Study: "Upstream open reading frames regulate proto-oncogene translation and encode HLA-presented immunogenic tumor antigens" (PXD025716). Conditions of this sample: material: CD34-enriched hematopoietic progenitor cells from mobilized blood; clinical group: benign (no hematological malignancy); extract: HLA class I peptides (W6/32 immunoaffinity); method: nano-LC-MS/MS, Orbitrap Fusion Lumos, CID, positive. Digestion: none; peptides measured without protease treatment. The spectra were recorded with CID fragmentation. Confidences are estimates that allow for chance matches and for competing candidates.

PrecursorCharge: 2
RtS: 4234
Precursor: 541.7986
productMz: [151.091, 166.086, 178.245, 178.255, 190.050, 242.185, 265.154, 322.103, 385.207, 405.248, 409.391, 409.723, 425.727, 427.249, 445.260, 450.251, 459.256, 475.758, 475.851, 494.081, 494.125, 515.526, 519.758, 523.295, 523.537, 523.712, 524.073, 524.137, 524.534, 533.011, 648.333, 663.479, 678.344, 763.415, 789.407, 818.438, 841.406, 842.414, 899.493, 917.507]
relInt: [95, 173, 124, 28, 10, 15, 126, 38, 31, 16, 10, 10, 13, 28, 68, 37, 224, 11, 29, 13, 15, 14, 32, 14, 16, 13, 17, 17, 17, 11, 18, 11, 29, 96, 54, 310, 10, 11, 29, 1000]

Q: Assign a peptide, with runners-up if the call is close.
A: KLYGADGLVF - almost certain

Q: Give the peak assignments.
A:
166.09,y1+
242.19,b2+
265.15,y2+
385.21,int(DGLV)
405.25,b3+
409.72,b8++
450.25,b9-H2O++
459.26,b9++
648.33,b6+
678.34,y7+
818.44,b8+
841.41,y8+
842.41,y8+ 13C
899.49,b9-H2O+
917.51,b9+

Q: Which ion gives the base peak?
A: m/z 917.507 is labelled b9+, which refers to the first 9 residues (KLYGADGLV), charge 1+.

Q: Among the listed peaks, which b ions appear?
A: b2, b3, b6, b8 and b9.

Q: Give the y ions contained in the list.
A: y1, y2, y7 and y8.

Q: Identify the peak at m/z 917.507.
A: The ion observed at m/z 917.507 is b9+. It represents the first 9 residues (KLYGADGLV), charge 1+.